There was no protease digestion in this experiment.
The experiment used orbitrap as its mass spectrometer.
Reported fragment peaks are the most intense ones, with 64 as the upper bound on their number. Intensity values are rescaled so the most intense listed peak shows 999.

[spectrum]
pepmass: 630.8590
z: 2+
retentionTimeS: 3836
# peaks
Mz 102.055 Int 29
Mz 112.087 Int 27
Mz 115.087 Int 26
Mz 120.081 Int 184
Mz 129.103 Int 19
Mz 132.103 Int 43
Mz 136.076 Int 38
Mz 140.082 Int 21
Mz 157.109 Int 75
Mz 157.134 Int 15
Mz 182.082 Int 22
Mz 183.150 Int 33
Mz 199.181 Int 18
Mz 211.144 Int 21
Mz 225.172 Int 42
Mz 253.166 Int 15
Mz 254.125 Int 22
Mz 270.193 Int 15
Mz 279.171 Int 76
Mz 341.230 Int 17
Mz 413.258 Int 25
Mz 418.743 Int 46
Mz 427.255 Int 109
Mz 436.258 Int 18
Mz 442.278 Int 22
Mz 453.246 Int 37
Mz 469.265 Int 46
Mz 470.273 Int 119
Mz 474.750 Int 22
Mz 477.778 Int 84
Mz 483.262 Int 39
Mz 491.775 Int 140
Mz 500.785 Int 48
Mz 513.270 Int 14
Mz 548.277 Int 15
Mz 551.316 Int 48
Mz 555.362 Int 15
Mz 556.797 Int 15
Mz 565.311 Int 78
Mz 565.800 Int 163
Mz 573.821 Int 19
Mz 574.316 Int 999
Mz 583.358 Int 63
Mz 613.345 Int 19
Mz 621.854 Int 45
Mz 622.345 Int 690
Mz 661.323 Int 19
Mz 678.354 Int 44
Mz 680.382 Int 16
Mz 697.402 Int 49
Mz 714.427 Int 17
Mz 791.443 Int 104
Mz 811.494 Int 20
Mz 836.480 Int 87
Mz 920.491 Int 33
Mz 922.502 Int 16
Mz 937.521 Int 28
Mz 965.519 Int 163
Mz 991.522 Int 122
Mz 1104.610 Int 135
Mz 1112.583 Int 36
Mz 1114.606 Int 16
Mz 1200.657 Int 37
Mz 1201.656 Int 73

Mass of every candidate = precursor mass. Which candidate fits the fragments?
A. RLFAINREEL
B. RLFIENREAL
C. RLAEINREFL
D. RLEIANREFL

Answer C: RLAEINREFL.

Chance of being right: 0.99
Fragment ions: [(132.103, "y_1 +L"), (279.171, "y_2 +F"), (678.354, "y_5 +NRE"), (791.443, "y_6 +I"), (920.491, "y_7 +E"), (991.522, "y_8 +A"), (1104.610, "y_9 +L"), (270.193, "b_2 +RL"), (341.230, "b_3 +A"), (470.273, "b_4 +E"), (583.358, "b_5 +I"), (697.402, "b_6 +N"), (427.255, "b_7 2+ +R"), (491.775, "b_8 2+ +E"), (565.311, "b_9 2+ +F"), (253.166, "b_2-NH3"), (453.246, "b_4-NH3"), (836.480, "b_7-NH3"), (418.743, "b_7-NH3 2+"), (965.519, "b_8-NH3"), (483.262, "b_8-NH3 2+"), (1112.583, "b_9-NH3"), (556.797, "b_9-NH3 2+"), (442.278, "a_4"), (555.362, "a_5"), (621.854, "prec-H2O 2+"), (622.345, "prec-NH3 2+"), (102.055, "Imm-E"), (112.087, "Imm-R-NH3"), (120.081, "Imm-F")]